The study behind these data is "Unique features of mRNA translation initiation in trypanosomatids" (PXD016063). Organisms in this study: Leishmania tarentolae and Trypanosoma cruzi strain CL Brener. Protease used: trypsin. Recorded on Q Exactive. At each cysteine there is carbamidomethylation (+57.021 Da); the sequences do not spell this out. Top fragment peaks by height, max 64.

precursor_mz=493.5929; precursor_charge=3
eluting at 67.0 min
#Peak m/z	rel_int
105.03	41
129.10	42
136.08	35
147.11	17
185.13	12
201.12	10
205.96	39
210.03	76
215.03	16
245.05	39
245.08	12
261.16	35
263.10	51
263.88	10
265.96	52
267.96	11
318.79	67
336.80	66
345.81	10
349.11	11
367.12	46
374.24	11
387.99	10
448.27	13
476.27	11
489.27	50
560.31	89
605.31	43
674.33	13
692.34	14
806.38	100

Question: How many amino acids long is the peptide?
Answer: Residue count: 13.

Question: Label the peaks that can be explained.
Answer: y1 at 147.11, y2 at 261.16, y3 at 374.24, y4 at 489.27, y5 at 560.31, b4 at 476.27, b5 at 605.31, b6 at 692.34, b7 at 806.38, y1-H2O at 129.10, b6-H2O at 674.33, a4 at 448.27, immonium Y at 136.08

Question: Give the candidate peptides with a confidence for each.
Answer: GRVYESNLADLNK [99%]

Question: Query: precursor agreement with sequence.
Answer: The calculated m/z is 493.5914, so the error is +2.9 ppm.